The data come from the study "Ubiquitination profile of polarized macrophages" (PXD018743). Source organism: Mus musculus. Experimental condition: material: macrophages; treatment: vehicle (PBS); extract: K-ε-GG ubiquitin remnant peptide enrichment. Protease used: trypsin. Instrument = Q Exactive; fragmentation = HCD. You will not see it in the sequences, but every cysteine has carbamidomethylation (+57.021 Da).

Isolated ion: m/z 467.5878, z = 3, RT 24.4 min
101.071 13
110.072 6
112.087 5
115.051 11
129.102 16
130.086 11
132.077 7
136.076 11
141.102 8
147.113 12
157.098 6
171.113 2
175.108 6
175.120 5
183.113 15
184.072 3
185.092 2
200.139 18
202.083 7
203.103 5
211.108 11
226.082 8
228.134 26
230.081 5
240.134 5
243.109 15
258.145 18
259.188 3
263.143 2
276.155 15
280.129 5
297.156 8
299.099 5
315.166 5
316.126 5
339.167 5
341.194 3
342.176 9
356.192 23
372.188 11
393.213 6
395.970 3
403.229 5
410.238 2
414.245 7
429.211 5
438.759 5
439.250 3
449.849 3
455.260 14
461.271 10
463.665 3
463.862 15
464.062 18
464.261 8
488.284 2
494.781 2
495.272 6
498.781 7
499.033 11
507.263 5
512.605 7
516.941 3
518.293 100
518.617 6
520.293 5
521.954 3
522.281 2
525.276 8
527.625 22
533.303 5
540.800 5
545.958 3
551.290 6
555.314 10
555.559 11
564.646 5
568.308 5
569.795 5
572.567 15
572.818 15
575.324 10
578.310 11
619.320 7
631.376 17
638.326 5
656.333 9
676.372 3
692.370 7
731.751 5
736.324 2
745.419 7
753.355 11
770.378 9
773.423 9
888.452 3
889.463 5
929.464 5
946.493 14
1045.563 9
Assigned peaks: 147.11 y1+; 276.16 y2+; 518.29 y3+; 631.38 y4+; 745.42 y5+; 946.49 y7+; 1045.56 y8+; 228.13 b2+; 356.19 b3+; 455.26 b4+; 656.33 b6+; 770.38 b7+; 129.10 y1-H2O+; 130.09 y1-NH3+; 258.15 y2-H2O+; 929.46 y7-NH3+; 578.31 y9-H2O++; 211.11 b2-NH3+; 339.17 b3-NH3+; 638.33 b6-H2O+; 753.36 b7-NH3+; 200.14 a2+; 184.07 SN-H2O internal; 202.08 SN internal; 243.11 NQ internal; 297.16 QVS-H2O internal; 315.17 QVS internal; 316.13 SNN internal; 342.18 NQV internal; 372.19 K(+114.04)E internal; 429.21 NQVS internal; 101.07 Q immonium
Likeliest peptide: LNQVSNNIK(+114.04)EK
ID confidence: confident
PTMs: a diglycine remnant of ubiquitin on K9; Formula: C58H101N19O21; Calculated mass: 1399.7419 Da; Precursor error: -0.3 ppm; Share of listed intensity explained: 50%; Bonds covered: 8 of 10; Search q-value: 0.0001; Source protein: Very-long-chain 3-oxoacyl-CoA reductase (Hsd17b12, O70503); Residues: 87-97; Order not shown by the fragments: L1-N2, S5-N6